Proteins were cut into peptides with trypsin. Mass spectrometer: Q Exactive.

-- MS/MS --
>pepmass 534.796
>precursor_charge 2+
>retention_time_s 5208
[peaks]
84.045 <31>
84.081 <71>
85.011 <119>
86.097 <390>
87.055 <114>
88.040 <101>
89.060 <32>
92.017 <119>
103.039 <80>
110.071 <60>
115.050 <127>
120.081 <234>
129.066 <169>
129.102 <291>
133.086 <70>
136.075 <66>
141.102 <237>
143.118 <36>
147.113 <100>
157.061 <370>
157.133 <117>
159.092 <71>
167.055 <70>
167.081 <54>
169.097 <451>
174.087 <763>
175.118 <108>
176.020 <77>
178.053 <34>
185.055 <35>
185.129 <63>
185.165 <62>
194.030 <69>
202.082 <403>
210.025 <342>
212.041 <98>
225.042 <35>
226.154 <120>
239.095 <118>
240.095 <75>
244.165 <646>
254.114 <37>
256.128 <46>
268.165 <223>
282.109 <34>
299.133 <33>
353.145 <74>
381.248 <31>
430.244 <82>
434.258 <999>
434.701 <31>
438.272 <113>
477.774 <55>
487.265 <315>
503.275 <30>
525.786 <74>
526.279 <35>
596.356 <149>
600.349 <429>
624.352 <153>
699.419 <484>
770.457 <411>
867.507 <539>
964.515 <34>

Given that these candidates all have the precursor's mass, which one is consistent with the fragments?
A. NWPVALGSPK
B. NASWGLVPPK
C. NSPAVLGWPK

Candidate C: NSPAVLGWPK. Matched b and y ions: 3 for A, 3 for B and 12 for C.

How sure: 99%
Fragment ions: y8++ at 434.258 | a2 at 174.087 | y2 at 244.165 | y8 at 867.507 | y6 at 699.419 | PA internal at 169.097 | y5 at 600.349 | y7 at 770.457 | b2 at 202.082 | imm(L/I) at 86.097 | y4 at 487.265 | y1-H2O at 129.102 | PA-CO internal at 141.102 | PAV internal at 268.165 | PAVLGW internal at 624.352 | y2-H2O at 226.154 | a1 at 87.055 | PAVLG internal at 438.272 | y1 at 147.113 | y3 at 430.244 | b4-NH3 at 353.145 | p-H2O++ at 525.786 | imm(K-NH3) at 84.081 | imm(W) at 159.092 | y9++ at 477.774 | SPA internal at 256.128 | b2-NH3 at 185.055 | p-NH3++ at 526.279 | b3-NH3 at 282.109 | b3 at 299.133 | PAVL internal at 381.248